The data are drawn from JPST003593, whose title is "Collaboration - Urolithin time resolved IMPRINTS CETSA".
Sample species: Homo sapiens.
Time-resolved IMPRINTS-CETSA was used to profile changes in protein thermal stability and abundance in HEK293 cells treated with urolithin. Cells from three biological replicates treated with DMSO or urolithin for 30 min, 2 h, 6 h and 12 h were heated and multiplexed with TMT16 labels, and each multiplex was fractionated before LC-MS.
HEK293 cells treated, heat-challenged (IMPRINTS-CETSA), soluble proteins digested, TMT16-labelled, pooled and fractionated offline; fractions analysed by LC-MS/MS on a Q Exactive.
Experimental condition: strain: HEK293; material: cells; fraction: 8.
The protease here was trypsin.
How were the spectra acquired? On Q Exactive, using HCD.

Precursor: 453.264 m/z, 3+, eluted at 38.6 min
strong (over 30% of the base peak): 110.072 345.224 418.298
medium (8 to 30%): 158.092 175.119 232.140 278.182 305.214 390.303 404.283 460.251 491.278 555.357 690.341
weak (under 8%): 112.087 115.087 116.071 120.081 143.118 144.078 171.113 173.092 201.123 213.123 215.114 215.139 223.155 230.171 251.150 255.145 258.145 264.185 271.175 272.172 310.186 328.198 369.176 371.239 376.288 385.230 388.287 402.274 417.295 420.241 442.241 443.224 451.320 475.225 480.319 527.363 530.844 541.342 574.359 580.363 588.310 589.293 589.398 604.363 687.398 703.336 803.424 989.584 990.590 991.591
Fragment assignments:
| m/z | ion |
|---|---|
| 175.119 | y1 |
| 345.224 | y3 |
| 460.251 | y4 |
| 589.293 | y5 |
| 690.341 | y6 |
| 803.424 | y7 |
| 418.298 | b1 |
| 555.357 | b2 |
| 278.182 | b2²⁺ |
| 158.092 | y1-NH3 |
| 271.175 | y2-NH3 |
| 328.198 | y3-NH3 |
| 442.241 | y4-H2O |
| 443.224 | y4-NH3 |
| 390.303 | a1 |
| 527.363 | a2 |
| 143.118 | internal GI-CO |
| 171.113 | internal GI |
| 215.139 | internal LT |
| 223.155 | internal HL-CO |
| 251.150 | internal HL |
| 110.072 | H immonium |
| 112.087 | R-NH3 immonium |
| 305.214 | whole tag |
First choice: [TMTpro]-IHLTEN[Deamidated]GIR
Assignment confidence: near certain
Alternative assignments: -
PTMs: a TMTpro tag on the N-terminus and deamidation on N6 | Chemical formula: C53[13C]7H101N15[15N]2O18 | Monoisotopic mass: 1356.7686 Da | Matched intensity: 70% | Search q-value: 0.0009 | Source protein: Leucine--tRNA ligase, cytoplasmic (LARS1, Q9P2J5) | Location: 1156-1164 | Species: Homo sapiens | Precursor neutral mass: 1356.770 Da | Residues the ladder does not order: G7-I8